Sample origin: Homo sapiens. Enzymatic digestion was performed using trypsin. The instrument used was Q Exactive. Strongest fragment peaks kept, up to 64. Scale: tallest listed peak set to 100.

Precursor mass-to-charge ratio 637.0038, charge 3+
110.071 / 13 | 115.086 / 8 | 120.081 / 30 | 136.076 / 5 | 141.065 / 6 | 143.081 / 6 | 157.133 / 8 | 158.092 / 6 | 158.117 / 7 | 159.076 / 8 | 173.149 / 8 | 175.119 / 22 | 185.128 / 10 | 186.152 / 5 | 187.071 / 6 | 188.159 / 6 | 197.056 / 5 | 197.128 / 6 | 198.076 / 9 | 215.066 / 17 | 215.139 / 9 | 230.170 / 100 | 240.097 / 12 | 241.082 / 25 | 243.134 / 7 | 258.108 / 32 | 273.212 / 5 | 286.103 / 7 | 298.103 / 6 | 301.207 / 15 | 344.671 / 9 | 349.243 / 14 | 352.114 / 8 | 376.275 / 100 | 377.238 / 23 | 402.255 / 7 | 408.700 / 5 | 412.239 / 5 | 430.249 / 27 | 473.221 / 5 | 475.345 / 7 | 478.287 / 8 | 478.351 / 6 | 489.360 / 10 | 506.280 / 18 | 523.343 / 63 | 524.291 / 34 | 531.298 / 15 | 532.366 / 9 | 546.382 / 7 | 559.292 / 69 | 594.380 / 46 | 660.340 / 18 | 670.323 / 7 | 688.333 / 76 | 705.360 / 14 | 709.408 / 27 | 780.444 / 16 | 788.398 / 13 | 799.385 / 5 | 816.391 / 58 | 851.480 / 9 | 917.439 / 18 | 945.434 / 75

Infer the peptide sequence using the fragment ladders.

The precursor is at m/z 637.0038, its charge is 3+, and its neutral mass is 1907.990 Da.

For the y series, read from the C-terminus and start from water plus a proton (19.018):
y1 376.275: +357.257 = K(+229.16)
y2 523.343: +147.068 = F
y3 594.380: +71.037 = A
y4 709.408: +115.028 = D
y5 780.444: +71.036 = A
y6 851.480: +71.036 = A
Remaining mass between the last y ion and MH+: 1057.52 = an unassigned stretch

The b series is read from the N-terminus and starts from a proton (1.007):
b1 301.207: +300.200 = A with the terminal +229.16
b2 430.249: +129.042 = possibly E
b3 559.292: +129.043 = possibly E
b4 688.333: +129.041 = E
b5 816.391: +128.058 = Q
b6 945.434: +129.043 = E

b 945.434 plus y 851.480 differs from the neutral mass plus two protons by 113.09 = L/I

That gives [TMT6plex]-A<gap 129.042><gap 129.043>EQELAADAFK[TMT6plex]; these steps do not settle the rest. Read L as L or I.

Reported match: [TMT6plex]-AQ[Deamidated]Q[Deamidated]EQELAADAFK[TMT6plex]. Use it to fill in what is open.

Q[Deamidated] weighs 129.043, for the gap of 129.042.
Q[Deamidated] weighs 129.043, for the gap of 129.043.
The peptide's calculated mass is 1907.988 Da.

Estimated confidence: 99%
Assignments:
230.170 → whole tag
376.275 → y1
688.333 → b4
945.434 → b6
559.292 → b3
523.343 → y2
816.391 → b5
594.380 → y3
258.108 → internal-EQ
120.081 → imm(F)
430.249 → b2
709.408 → y4
917.439 → a6
660.340 → a4
780.444 → y5
301.207 → b1
531.298 → a3
788.398 → a5
240.097 → internal-EQ-18
185.128 → internal-LA
215.139 → internal-EL-28
851.480 → y6
115.086 → internal-AA-28
157.133 → internal-LA-28
159.076 → internal-AD-28
243.134 → internal-EL
402.255 → a2
670.323 → b4-18
187.071 → internal-AD
143.081 → internal-AA
412.239 → b2-18
273.212 → a1